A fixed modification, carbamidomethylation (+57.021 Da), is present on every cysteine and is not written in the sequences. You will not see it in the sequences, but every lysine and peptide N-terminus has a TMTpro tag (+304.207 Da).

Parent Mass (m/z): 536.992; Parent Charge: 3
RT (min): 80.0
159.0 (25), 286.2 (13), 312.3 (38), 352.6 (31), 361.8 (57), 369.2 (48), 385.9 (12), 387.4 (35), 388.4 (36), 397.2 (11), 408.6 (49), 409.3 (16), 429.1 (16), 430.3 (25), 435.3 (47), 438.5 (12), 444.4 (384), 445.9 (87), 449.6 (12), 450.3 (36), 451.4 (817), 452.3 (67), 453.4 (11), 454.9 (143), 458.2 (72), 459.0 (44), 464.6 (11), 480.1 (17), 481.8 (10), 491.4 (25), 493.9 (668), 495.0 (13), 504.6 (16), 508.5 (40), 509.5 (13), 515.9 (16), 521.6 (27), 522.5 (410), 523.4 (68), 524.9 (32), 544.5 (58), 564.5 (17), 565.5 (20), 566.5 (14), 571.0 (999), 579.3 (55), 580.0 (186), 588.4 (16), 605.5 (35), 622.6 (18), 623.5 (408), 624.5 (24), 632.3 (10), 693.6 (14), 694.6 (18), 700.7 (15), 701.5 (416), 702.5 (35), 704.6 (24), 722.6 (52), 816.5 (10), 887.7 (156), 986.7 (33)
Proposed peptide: GEPIWVTAK [99%]
Mods: only the fixed ones
Chemical formula: C63[13C]14H123N13[15N]4O19
Calculated monoisotopic mass: 1607.9532 Da
Cleavages seen: 6 of 8
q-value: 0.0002
From protein: Ectonucleotide pyrophosphatase/phosphodiesterase family member 1 (ENPP1, P22413)
Location: 303-311
Taxon: Homo sapiens
Observed mass: 1607.954 Da
Residues the ladder does not order: G1-E2, P3-I4
Peak identities:
* 451.4 = y1+
* 522.5 = y2+
* 623.5 = y3+
* 312.3 = y3++
* 722.6 = y4+
* 361.8 = y4++
* 454.9 = y5++
* 491.4 = b2+
* 701.5 = b4+
* 887.7 = b5+
* 444.4 = b5++
* 986.7 = b6+
* 493.9 = b6++
* 544.5 = b7++
* 580.0 = b8++
* 605.5 = y3-H2O+
* 704.6 = y4-H2O+
* 445.9 = y5-H2O++
* 435.3 = b5-H2O++
* 571.0 = b8-H2O++
* 452.3 = y1+ isotope
* 523.4 = y2+ isotope
* 702.5 = b4+ isotope

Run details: In terms of species, the sample is from Homo sapiens. Proteome integral solubility alteration (PISA) thermal stability assays were used to find proteins whose thermostability changes with calcium, across human cell lysate, yeast lysate and mouse mitochondria. In these runs, HEK293T lysates treated with EGTA, calcium, magnesium or calcium plus magnesium were heated over a 42-62 °C gradient, and the soluble fractions were TMTpro-multiplexed and fractionated. HEK293T lysate mixed with EGTA, CaCl2, MgCl2 or both, heated 42-62 °C, soluble fraction collected; reduced, alkylated, SP3 cleanup, LysC/trypsin digestion, TMTpro labelling, fractionation; Orbitrap Eclipse LC-MS/MS. Conditions of this sample: strain: HEK293T; material: cell lysate, soluble fraction after heating; treatment: thermal gradient 42-62 °C (PISA). Proteolysis was carried out with trypsin. How were the spectra acquired? On Orbitrap Eclipse, using CID. Low-resolution MS/MS; allow 0.5 m/z on fragment masses.